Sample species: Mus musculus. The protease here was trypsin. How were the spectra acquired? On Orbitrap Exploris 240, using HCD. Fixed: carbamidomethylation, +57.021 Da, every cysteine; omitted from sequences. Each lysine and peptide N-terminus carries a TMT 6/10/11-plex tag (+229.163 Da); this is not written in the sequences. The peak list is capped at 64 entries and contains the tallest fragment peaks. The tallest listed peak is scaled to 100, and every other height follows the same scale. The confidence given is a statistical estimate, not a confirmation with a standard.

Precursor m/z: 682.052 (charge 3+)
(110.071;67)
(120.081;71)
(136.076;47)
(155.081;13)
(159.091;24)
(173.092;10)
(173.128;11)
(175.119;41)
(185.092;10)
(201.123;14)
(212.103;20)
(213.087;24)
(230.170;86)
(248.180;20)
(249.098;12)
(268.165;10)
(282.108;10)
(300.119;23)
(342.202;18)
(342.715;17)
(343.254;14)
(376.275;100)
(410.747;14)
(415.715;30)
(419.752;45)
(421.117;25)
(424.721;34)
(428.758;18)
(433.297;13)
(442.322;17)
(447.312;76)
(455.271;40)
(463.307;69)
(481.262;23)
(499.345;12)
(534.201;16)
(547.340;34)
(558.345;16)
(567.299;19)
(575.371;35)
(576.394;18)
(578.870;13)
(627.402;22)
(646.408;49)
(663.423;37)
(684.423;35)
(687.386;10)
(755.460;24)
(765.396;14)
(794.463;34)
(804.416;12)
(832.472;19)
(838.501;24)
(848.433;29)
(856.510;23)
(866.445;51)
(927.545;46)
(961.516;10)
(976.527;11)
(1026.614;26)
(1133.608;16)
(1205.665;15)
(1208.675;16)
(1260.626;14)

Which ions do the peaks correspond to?
376.275 y1 +K; 463.307 y2 +S; 576.394 y3 +L; 663.423 y4 +S; 794.463 y5 +M; 567.299 b3 +YSS; 765.396 b5 +PT; 866.445 b6 +T; 848.433 b6-H2O; 961.516 b7-H2O; 1133.608 b9-H2O; 136.076 Y immonium; 230.170 tag ion

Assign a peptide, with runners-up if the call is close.
YSSPTTIATVMSLSK (confidence 99%)

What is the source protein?
Peroxisomal bifunctional enzyme (Ehhadh, Q9DBM2), residues 445 to 459.

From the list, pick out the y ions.
y1, y2, y3, y4 and y5.

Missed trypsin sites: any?
No.